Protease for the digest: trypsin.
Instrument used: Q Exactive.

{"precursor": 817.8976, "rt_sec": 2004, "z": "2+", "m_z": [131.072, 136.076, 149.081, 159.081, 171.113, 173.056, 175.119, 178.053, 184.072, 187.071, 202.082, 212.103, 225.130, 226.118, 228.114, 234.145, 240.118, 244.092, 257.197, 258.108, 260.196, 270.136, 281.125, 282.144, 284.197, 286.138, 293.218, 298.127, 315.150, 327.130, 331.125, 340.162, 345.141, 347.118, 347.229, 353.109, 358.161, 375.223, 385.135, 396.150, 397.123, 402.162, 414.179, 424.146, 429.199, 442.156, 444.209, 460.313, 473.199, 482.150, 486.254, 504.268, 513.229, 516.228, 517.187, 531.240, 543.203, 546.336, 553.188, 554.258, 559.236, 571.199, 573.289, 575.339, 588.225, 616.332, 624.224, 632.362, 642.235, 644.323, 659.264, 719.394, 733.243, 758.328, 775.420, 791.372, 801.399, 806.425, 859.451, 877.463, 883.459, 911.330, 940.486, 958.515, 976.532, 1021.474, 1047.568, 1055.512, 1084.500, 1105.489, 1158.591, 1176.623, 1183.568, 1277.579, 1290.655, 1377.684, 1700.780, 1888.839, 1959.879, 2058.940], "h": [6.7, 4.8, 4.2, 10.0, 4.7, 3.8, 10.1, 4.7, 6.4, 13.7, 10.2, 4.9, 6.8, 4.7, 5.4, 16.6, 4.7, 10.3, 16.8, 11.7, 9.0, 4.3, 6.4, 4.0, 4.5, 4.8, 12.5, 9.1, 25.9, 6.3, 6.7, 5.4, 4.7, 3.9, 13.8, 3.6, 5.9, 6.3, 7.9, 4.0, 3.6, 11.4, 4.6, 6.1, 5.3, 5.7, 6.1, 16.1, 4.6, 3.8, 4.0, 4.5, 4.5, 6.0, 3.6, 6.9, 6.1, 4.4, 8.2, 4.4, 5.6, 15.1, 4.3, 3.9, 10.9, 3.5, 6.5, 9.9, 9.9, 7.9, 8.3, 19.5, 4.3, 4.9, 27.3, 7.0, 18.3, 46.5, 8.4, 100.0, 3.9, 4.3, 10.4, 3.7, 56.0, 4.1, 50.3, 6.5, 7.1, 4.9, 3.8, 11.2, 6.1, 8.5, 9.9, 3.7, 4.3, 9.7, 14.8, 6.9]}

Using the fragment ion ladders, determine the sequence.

Precursor m/z 817.8976 at 2+ works out to 1633.781 Da neutral mass.

Beginning at water plus a proton (19.018), read the y ions from the C-terminus:
y2 234.145: +215.127 = perhaps K + S (order unknown)
y3 347.229: +113.084 = L/I
y4 460.313: +113.084 = L/I
y5 575.339: +115.026 = D
y6 632.362: +57.023 = G
y7 719.394: +87.032 = S
y8 806.425: +87.031 = S
y9 877.463: +71.038 = A
y10 976.532: +99.069 = V
y11 1047.568: +71.036 = A
y13 1290.655: +243.087 = perhaps D + Q, or E + N, or G + W (order unknown)
y14 1377.684: +87.029 = S
End of the y ladder to MH+: 257.10 = perhaps A + W, or E + Q (order unknown)

Beginning at a proton (1.007), read the b ions from the N-terminus:
b? 187.071: +186.064 = perhaps W, or A + D, or E + G (order unknown)
b? 258.108: +71.037 = A
b? 345.141: +87.033 = S
b? 588.225: +243.084 = perhaps D + Q, or E + N, or G + W (order unknown)
b? 659.264: +71.039 = A
b? 758.328: +99.064 = V

Together the steps give <186.064>AS<243.084>AVASSGDLL<215.127>, with each open stretch written as its mass. L is written for L/I.

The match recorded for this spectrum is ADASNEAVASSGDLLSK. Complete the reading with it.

Gap 186.064 -> AD (186.064)
Gap 243.084 -> NE (243.086)
Gap 215.127 -> SK (215.127)
The peptide's calculated mass is 1633.780 Da.

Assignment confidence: 0.99
Ion assignments: 171.11 int. AV; 173.06 int. GD; 184.07 int. SN-H2O; 187.07 b(2); 202.08 int. SN; 234.15 y(2); 244.09 int. NE; 258.11 b(3); 286.14 int. GDL; 327.13 b(4)-H2O; 331.13 int. SNE; 345.14 b(4); 347.12 int. SSGD; 347.23 y(3); 402.16 int. ASNE; 442.16 b(5)-NH3; 460.31 y(4); 571.20 b(6)-NH3; 575.34 y(5); 588.23 b(6); 632.36 y(6); 642.24 b(7)-NH3; 659.26 b(7); 719.39 y(7); 758.33 b(8); 806.43 y(8); 859.45 y(9)-H2O; 877.46 y(9); 958.52 y(10)-H2O; 976.53 y(10); 1047.57 y(11); 1158.59 y(12)-H2O; 1290.66 y(13); 1377.68 y(14)